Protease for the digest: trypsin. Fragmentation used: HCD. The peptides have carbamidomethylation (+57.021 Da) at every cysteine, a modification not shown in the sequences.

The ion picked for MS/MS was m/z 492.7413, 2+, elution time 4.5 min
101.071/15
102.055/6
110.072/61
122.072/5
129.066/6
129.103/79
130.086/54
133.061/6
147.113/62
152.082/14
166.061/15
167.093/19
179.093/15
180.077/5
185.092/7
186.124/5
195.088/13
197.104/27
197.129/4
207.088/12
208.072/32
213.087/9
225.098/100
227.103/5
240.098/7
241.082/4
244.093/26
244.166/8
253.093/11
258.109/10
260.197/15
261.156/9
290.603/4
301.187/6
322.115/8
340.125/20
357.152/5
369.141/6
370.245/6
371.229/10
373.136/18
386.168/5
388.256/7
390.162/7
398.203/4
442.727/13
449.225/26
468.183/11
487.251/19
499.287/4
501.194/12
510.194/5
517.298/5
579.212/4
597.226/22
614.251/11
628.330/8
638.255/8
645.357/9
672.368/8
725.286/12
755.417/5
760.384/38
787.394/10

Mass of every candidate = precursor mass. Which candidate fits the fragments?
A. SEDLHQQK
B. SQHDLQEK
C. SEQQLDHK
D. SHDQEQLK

Final answer: D, SHDQEQLK. Matching b and y ions: 2 for A, 4 for B, 2 for C and 12 for D.

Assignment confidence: 99%
Annotated peaks: b(2) = 225.10; y(1)-H2O = 129.10; y(1) = 147.11; H immonium = 110.07; y(1)-NH3 = 130.09; y(6) = 760.38; a(2) = 197.10; DQ internal = 244.09; y(7)++ = 449.23; b(5) = 597.23; b(3) = 340.13; DQE internal = 373.14; y(2) = 260.20; Q immonium = 101.07; b(6) = 725.29; DQEQ internal = 501.19; b(2)-H2O = 207.09; b(4) = 468.18; HD internal = 253.09; y(3)-NH3 = 371.23; QE internal = 258.11; y(5) = 645.36; y(5)-NH3 = 628.33; b(3)-H2O = 322.12; QE-H2O internal = 240.10; y(3) = 388.26; y(3)-H2O = 370.25; E immonium = 102.06; y(4) = 517.30; QEQ internal = 386.17; HDQE internal = 510.19; b(5)-H2O = 579.21; b(5)-NH3++ = 290.60; y(4)-H2O = 499.29